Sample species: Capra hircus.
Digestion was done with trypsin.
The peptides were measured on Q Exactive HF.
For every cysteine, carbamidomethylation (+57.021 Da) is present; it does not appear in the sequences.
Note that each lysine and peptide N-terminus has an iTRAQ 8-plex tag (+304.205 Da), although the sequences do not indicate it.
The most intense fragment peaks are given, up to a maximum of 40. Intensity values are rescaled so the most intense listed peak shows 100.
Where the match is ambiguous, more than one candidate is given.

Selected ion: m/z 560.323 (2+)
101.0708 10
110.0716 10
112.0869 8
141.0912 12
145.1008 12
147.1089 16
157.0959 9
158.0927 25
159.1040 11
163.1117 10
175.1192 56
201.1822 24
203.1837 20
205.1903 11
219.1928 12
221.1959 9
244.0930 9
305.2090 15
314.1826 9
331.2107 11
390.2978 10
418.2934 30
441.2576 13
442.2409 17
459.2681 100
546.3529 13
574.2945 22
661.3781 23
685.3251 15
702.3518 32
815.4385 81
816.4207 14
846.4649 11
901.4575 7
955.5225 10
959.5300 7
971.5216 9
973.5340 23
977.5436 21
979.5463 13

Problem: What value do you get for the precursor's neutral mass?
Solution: 1118.631 Da, which is the difference m/z − 1.00728 multiplied by 2.

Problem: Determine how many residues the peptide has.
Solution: Residue count: 7.

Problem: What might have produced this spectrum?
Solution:
1) IQDQGVR, high

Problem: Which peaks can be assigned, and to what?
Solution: y1 = 175.1192, y3 = 331.2107, y4 = 459.2681, y5 = 574.2945, y6 = 702.3518, b1 = 418.2934, b2 = 546.3529, b3 = 661.3781, b5 = 846.4649, y1-NH3 = 158.0927, y3-NH3 = 314.1826, y4-H2O = 441.2576, y4-NH3 = 442.2409, y6-NH3 = 685.3251, a1 = 390.2978, internal GV = 157.0959, internal QD = 244.0930, imm Q = 101.0708, imm R-NH3 = 112.0869

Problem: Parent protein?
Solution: Zinc finger protein ZPR1 (A0A8C2NWV1), residues 127 to 133 (shared; other genes: 1).

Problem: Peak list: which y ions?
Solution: y1, y3, y4, y5 and y6.